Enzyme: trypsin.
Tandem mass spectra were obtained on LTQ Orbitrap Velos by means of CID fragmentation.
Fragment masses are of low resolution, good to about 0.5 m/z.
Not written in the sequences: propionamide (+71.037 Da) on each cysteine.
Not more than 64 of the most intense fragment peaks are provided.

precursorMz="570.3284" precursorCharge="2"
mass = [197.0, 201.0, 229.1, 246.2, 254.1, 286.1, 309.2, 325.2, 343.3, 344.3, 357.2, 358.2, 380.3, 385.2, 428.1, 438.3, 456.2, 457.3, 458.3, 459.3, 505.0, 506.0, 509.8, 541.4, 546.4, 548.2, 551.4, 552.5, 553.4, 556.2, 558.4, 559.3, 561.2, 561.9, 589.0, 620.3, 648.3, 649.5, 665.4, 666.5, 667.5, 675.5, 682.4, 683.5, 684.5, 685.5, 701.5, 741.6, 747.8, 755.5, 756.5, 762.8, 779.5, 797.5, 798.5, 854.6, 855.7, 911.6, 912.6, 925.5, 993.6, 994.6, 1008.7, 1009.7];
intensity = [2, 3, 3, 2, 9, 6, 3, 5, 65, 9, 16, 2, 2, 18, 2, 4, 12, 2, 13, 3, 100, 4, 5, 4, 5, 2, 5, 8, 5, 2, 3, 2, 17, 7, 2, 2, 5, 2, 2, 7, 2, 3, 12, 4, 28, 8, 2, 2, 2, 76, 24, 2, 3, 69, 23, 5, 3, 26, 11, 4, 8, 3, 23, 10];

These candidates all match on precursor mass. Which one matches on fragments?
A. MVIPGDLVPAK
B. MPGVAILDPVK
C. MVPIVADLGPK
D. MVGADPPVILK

Answer: B
Matched fragment ions of the b and y series: 4 for A, 17 for B, 3 for C and 4 for D.

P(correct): 99%
Annotation: 229.1 = b2; 246.2 = y2; 286.1 = b3; 325.2 = y3-H2O; 343.3 = y3; 357.2 = a4; 385.2 = b4; 438.3 = b5-H2O; 456.2 = b5; 457.3 = b5 isotope; 458.3 = y4; 459.3 = y4 isotope; 505.0 = y10++; 551.4 = b6-H2O; 561.2 = prec-H2O++; 666.5 = y6-H2O; 682.4 = b7; 683.5 = b7 isotope; 684.5 = y6; 685.5 = y6 isotope; 755.5 = y7; 756.5 = y7 isotope; 779.5 = b8-H2O; 797.5 = b8; 798.5 = b8 isotope; 854.6 = y8; 855.7 = y8 isotope; 911.6 = y9; 912.6 = y9 isotope; 993.6 = b10; 994.6 = b10 isotope; 1008.7 = y10; 1009.7 = y10 isotope